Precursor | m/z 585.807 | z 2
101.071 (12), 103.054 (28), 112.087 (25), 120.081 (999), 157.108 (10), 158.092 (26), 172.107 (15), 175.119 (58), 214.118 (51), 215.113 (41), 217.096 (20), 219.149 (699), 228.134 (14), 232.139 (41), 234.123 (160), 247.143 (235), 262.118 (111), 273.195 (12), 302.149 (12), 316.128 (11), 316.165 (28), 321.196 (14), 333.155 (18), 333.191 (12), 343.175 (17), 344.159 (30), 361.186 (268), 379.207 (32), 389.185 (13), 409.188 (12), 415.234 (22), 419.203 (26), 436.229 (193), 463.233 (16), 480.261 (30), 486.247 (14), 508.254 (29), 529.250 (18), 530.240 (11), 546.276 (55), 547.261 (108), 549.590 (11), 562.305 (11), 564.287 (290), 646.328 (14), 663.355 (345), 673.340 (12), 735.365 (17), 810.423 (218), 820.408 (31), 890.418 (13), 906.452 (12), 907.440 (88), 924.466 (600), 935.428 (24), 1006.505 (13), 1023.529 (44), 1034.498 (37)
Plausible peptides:
1) FVNFVQGFGR, 99%
Mods: none
Chemical formula: C56H79N15O13
Matched intensity: 91%
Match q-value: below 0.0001
Taxon: Drosophila melanogaster
Observed mass: 1169.599 Da
Annotated peaks: 120.081 imm. F; 219.149 a2+; 924.466 y8+; 663.355 y6+; 564.287 y5+; 361.186 b3+; 247.143 b2+; 810.423 y7+; 436.229 y4+; 234.123 int(NF-CO); 262.118 int(NF); 547.261 y5-NH3+; 907.440 y8-NH3+; 175.119 y1+; 214.118 int(VN); 1023.529 y9+; 232.139 y2+; 215.113 y2-NH3+; 379.207 y3+; 480.261 a4+; 344.159 b3-NH3+; 508.254 b4+; 419.203 y4-NH3+; 158.092 y1-NH3+; 112.087 imm. R-NH3; 333.155 int(QGF); 343.175 b3-H2O+; 228.134 int(VQ); 646.328 y6-NH3+; 1006.505 y9-NH3+; 101.071 imm. Q; 333.191 a3+; 157.108 y1-H2O+

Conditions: This one is from Drosophila melanogaster. The proteins had been digested by trypsin. For these measurements the instrument was Q Exactive and fragmentation was done by HCD.